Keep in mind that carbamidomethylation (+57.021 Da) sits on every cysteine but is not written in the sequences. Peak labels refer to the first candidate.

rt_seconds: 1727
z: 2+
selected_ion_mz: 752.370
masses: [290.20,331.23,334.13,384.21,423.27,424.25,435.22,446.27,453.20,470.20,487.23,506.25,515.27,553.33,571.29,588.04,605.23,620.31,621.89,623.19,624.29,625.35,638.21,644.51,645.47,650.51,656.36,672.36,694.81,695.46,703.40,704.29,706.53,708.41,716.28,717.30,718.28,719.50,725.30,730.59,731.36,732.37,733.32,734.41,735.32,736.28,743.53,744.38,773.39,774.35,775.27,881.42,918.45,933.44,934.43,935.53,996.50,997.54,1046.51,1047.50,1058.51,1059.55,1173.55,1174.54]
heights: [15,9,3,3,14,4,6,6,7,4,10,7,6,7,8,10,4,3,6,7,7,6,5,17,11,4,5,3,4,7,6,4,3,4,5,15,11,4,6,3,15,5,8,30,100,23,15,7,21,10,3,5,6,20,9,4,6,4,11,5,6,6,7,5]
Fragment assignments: y(4) at 506.25 | b(5)-H2O at 553.33 | b(5) at 571.29 | y(10) 2+ at 588.04 | y(12) 2+ at 694.81 | b(6) at 731.36 | b(6) 13C at 732.37 | precursor-H2O 2+ at 743.53 | y(7) at 773.39 | y(7) 13C at 774.35 | y(8) at 933.44 | y(8) 13C at 934.43 | y(9) at 1046.51 | y(9) 13C at 1047.50
Proposed sequence: DVDKLCPGLCQAK
Confidence in the match: 99%
Modifications: only the fixed ones; Formula: C62H106N18O21S2; Bonds covered: 6 of 12; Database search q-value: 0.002; Protein: Golgi apparatus protein 1 (CHLRE_12g512000v5, A0A2K3D2H8); Precursor neutral mass: 1502.725 Da

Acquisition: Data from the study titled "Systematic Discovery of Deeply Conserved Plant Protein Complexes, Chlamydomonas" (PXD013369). The specimen is from Chlamydomonas reinhardtii. Sample details: run type: fraction series; material: whole cells; fraction: 50. The proteins had been digested by trypsin. Spectra were acquired by CID fragmentation. Expect fragment mass errors of up to 0.5 m/z.